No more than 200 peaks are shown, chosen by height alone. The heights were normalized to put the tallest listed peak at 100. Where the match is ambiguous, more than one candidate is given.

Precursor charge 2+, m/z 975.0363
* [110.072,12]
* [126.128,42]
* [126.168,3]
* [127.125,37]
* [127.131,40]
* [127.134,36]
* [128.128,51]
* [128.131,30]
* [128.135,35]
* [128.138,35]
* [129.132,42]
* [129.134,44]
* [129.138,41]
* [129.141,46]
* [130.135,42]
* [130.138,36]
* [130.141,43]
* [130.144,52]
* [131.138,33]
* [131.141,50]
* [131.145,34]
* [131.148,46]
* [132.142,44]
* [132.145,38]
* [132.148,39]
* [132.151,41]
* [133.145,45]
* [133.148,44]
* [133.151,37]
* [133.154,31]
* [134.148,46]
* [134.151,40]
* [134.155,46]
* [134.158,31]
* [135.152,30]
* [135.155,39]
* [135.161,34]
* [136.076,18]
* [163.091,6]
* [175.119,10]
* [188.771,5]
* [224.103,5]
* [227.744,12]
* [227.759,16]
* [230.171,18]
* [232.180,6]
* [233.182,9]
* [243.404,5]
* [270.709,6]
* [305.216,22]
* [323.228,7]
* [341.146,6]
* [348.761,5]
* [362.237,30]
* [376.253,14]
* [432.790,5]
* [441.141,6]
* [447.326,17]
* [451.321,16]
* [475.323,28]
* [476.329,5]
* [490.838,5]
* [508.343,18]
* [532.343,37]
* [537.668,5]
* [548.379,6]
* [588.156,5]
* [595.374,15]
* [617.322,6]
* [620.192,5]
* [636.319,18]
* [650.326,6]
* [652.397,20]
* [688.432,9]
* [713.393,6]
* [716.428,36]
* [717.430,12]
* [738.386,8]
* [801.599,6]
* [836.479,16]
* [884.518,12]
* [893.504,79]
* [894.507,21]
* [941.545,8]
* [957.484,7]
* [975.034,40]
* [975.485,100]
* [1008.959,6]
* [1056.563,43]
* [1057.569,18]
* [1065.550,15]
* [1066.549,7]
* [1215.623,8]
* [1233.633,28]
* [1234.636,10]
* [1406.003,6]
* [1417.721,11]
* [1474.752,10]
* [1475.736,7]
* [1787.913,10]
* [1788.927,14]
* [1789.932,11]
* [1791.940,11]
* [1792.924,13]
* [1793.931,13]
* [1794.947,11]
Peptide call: (+304.21)-GLGPSPAGDGPSGSGK(+304.21) (prob. 99%)
PTMs: a TMTpro tag on the N-terminus and a TMTpro tag on K16
Precursor mass error: +3.6 ppm
Share of listed intensity explained: 82%
Backbone bonds with an ion: 12 of 15
Protein: Bcl2-associated agonist of cell death (BAD, Q92934)
Residues: 21-36
Species: Homo sapiens
Peak assignments:
y_1 +K(+304.21): 451.32
y_2 +G: 508.34
y_3 +S: 595.37
y_4 +G: 652.40
y_6 +PS: 836.48
y_7 +G: 893.50
y_9 +GD: 1065.55
y_11 +PA: 1233.63
y_11++: 617.32
y_13 +PS: 1417.72
y_14 +G: 1474.75
b_1 +(+304.21)-G: 362.24
b_2 +L: 475.32
b_3 +G: 532.34
b_5 +PS: 716.43
b_7 +PA: 884.52
b_8 +G: 941.55
b_9 +D: 1056.56
y_11-H2O: 1215.62
a_2: 447.33
a_5: 688.43
prec++: 975.03
internal-PAGD: 341.15
whole tag: 305.22
reporter: 126.13
reporter: 127.13
reporter: 127.13
reporter: 127.13
reporter: 128.13
reporter: 128.13
reporter: 128.14
reporter: 128.14
reporter: 129.13
reporter: 129.13
reporter: 129.14
reporter: 129.14
reporter: 130.14
reporter: 130.14
reporter: 130.14
reporter: 130.14
reporter: 131.14
reporter: 131.14
reporter: 131.15
reporter: 131.15
reporter: 132.14
reporter: 132.15
reporter: 132.15
reporter: 132.15
reporter: 133.15
reporter: 133.15
reporter: 133.15
reporter: 133.15
reporter: 134.15
reporter: 134.15
reporter: 134.16
reporter: 134.16
reporter: 135.15
reporter: 135.16
reporter: 135.16
b_2 M+1: 476.33
b_5 M+1: 717.43
y_7 M+1: 894.51
b_9 M+1: 1057.57
y_9 M+1: 1066.55
y_11 M+1: 1234.64

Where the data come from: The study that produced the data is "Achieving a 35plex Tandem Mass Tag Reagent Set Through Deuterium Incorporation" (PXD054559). The analysed material came from Homo sapiens. Conditions of this sample: material: cells. Proteins were subjected to digestion with trypsin. The technique used to fragment the peptides was HCD.